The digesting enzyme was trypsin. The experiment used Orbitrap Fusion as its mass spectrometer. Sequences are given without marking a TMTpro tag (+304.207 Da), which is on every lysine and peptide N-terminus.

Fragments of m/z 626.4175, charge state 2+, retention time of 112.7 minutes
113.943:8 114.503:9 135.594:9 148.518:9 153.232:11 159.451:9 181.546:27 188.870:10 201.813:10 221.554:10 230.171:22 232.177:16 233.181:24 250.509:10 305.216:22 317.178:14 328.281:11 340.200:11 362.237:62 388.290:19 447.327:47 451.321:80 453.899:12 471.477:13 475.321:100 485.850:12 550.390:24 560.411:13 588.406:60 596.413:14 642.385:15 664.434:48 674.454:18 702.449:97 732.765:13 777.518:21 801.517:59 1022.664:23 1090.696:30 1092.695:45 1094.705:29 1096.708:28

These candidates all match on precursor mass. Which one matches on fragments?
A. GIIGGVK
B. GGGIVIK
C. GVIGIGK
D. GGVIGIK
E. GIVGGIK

Choice A, GIIGGVK. A count of matched b and y ions gives 9 for A, 3 for B, 3 for C, 3 for D and 5 for E.

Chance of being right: 0.85
Peak labels: 451.321 (y1) | 550.390 (y2) | 664.434 (y4) | 777.518 (y5) | 362.237 (b1) | 475.321 (b2) | 588.406 (b3) | 702.449 (b5) | 801.517 (b6) | 447.327 (a2) | 560.411 (a3) | 674.454 (a5) | 305.216 (tag ion)